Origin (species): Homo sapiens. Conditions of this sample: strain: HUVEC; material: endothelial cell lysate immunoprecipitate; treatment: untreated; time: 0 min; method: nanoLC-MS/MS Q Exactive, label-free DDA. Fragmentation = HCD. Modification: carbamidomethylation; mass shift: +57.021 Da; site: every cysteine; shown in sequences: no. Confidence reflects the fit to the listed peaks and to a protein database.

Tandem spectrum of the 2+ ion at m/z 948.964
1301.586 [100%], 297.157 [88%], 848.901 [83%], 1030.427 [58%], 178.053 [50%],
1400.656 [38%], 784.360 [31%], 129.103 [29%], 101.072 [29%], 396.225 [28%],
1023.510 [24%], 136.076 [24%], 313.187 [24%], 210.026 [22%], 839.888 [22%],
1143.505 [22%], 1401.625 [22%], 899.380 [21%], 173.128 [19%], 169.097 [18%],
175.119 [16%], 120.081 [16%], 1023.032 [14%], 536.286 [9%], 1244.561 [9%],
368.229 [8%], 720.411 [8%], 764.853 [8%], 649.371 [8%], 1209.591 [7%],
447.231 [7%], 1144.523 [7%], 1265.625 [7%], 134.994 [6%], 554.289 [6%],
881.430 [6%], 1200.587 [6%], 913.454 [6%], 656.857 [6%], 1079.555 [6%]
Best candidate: SLPAQVGTIMDSSYSANR
Est. probability: 99%
Elemental formula: C79H129N23O29S
Calculated monoisotopic mass: 1895.9047 Da
Matched intensity: 69%
Bonds covered: 12 of 17
Protein match: BMP-2-inducible protein kinase (BMP2K, Q9NSY1)
Location: 581-598
Measured neutral mass: 1895.913 Da
Residues the ladder does not order: S1-L2, P3-A4, S13-Y14, S15-N17
Interpreted peaks: 101.072 (imm(Q)), 136.076 (imm(Y)), 169.097 (PA internal), 173.128 (a2), 175.119 (y1), 297.157 (PAQ internal), 396.225 (PAQV internal), 447.231 (y4), 554.289 (PAQVGT internal), 764.853 (y14++), 784.360 (y7), 839.888 (y16-H2O++), 848.901 (y16++), 899.380 (y8), 1030.427 (y9), 1143.505 (y10), 1200.587 (b12), 1244.561 (y11), 1301.586 (y12), 1400.656 (y13)